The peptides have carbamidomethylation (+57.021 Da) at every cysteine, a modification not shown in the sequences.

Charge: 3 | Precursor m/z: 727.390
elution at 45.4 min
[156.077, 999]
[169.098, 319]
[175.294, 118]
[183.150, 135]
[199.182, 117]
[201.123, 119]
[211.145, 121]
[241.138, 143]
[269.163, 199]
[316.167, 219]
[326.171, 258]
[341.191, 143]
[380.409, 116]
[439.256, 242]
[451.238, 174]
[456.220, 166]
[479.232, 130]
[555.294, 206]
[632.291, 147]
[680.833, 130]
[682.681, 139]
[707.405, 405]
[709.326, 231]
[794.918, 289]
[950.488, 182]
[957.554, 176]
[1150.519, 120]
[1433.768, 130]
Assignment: IPAFYPEYEIHLPIDILH - 90%
PTMs: none | Formula: C107H154N22O27 | Calculated mass: 2179.1354 Da | Observed mass: 2179.148 Da
Matched peaks:
[156.077, 999] y1
[169.098, 319] int. PA
[175.294, 118] ?
[183.150, 135] a2
[199.182, 117] ?
[201.123, 119] ?
[211.145, 121] b2
[241.138, 143] ?
[269.163, 199] y2
[316.167, 219] int. PAF
[326.171, 258] int. PID
[341.191, 143] ?
[380.409, 116] ?
[439.256, 242] int. LPID
[451.238, 174] ?
[456.220, 166] ?
[479.232, 130] int. PAFY
[555.294, 206] ?
[632.291, 147] int. PEYEI
[680.833, 130] b11++
[682.681, 139] ?
[707.405, 405] y6
[709.326, 231] ?
[794.918, 289] y13++
[950.488, 182] ?
[957.554, 176] y8
[1150.519, 120] ?
[1433.768, 130] ?

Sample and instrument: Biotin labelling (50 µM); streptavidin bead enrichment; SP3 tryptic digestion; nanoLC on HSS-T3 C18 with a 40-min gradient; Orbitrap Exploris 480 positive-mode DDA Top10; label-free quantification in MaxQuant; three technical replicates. Recorded for this sample: organism: Plasmodium falciparum; strain: NF54; extract: streptavidin pull-down of biotinylated proteins; method: nanoLC-MS/MS Orbitrap Exploris 480 DDA positive mode. Proteolysis was carried out with trypsin. Peptide fragmentation: HCD.